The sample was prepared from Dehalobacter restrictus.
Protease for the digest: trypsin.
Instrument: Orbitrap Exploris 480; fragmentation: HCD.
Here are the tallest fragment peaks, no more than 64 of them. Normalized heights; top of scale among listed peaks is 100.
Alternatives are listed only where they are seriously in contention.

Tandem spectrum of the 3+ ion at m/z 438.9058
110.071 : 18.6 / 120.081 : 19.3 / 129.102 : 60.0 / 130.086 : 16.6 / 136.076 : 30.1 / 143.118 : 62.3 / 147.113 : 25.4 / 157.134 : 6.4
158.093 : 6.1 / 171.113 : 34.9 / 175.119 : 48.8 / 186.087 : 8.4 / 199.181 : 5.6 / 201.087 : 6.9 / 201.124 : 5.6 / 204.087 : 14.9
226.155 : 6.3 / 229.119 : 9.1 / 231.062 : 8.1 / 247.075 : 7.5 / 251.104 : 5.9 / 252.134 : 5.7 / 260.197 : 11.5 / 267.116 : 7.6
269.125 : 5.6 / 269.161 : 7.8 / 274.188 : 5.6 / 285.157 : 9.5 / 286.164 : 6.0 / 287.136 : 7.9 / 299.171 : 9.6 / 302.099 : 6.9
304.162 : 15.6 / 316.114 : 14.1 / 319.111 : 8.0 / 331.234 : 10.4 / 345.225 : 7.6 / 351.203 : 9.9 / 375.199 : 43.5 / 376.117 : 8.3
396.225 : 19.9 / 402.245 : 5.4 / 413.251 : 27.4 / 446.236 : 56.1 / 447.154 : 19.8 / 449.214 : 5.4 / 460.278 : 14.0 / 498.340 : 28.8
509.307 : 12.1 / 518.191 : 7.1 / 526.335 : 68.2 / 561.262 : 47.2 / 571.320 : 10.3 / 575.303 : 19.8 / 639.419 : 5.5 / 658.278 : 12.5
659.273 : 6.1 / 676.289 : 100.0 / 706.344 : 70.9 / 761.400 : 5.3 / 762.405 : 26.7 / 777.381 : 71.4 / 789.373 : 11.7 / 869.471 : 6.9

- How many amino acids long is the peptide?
  12 residues in total.

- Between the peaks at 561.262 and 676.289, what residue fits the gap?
  The separation is 115.027, consistent with asparagine (N) with deamidation at residue mass 115.027.

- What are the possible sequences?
  KVGQILN[Deamidated]DAAER
Conf.: 99%

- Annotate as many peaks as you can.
    158.093 y1-NH3
  175.119 y1
  285.157 int. VGQ
  287.136 y2-NH3
  299.171 int. GQI
  302.099 int. N[Deamidated]DA
  304.162 y2
  375.199 y3
  396.225 b4-NH3
  413.251 b4
  446.236 y4
  498.340 a5
  509.307 b5-NH3
  526.335 b5
  561.262 y5
  639.419 b6
  658.278 y6-H2O
  676.289 y6
  789.373 y7
  869.471 b8

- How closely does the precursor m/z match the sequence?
  The m/z should be 438.9053 in theory, so the error is +1.2 ppm.

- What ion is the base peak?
  At m/z 676.289: y6, corresponding to the last 6 residues (NDAAER), charge 1+.

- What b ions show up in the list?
  b4, b5, b6 and b8.